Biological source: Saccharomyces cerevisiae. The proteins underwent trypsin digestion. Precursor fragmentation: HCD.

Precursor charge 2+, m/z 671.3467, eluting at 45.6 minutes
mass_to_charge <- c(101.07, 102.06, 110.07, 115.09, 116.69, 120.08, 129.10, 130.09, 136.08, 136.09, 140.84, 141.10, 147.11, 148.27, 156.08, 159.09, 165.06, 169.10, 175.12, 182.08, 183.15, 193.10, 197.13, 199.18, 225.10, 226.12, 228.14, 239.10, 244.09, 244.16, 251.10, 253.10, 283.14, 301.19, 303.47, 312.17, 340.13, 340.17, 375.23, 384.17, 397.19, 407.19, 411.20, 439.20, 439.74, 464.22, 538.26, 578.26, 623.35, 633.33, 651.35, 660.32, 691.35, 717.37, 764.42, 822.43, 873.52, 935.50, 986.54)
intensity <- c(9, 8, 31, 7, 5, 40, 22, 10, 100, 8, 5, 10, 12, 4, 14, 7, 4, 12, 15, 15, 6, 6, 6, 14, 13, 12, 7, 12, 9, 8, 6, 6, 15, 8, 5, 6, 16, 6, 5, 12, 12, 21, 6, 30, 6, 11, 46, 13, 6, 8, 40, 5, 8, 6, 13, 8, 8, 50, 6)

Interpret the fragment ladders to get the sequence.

Since the precursor at m/z 671.3467 has charge 2+, its neutral mass is 1340.679 Da.

Stepping through the y ions from the C-terminus, beginning from water plus a proton (19.018):
y1 182.08: +163.06 = Y
y2 239.10: +57.02 = G
y4 407.19: +168.09 = a gap, perhaps A + P
y5 464.22: +57.03 = G
y? 578.26: +114.04 = tentatively N, or G + G
y? 691.35: +113.09 = L/I
From the end of the y ladder to the whole peptide (MH+): 650.34 = residues left unassigned

The b ladder begins at 1.007 (a proton) and is read from the N-terminus:
b2 225.10: +224.09 = a gap, perhaps H + S
b3 340.13: +115.03 = D
b4 439.20: +99.07 = V
b5 538.26: +99.06 = V
b6 651.35: +113.09 = L/I
b7 764.42: +113.07 = L/I
b? 935.50: +171.08 = a gap, perhaps G + N

The steps fix [gap 224.09]DVVLL[gap 114.04]G[gap 168.09]GY, where a mass stands for residues that they leave open. L stands for leucine or isoleucine, which have the same mass.

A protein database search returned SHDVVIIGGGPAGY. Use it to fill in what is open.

SH weighs 224.091, for the gap of 224.09.
GG weighs 114.043, for the gap of 114.04.
PA weighs 168.090, for the gap of 168.09.
Whole peptide: calculated 1340.672 Da, measured 1340.679.

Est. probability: 0.99
Fragment annotation:
mz,ion
110.07,imm. H
136.08,imm. Y
141.10,int. PA-CO
169.10,int. PA
182.08,y1
225.10,b2
226.12,int. GPA
228.14,int. IGG
239.10,y2
253.10,int. HD
283.14,int. GGPA
340.13,b3
407.19,y4
411.20,a4
439.20,b4
439.74,b9²⁺
464.22,y5
538.26,b5
578.26,y7
623.35,a6
633.33,b6-H2O
651.35,b6
691.35,y8
764.42,b7
935.50,b10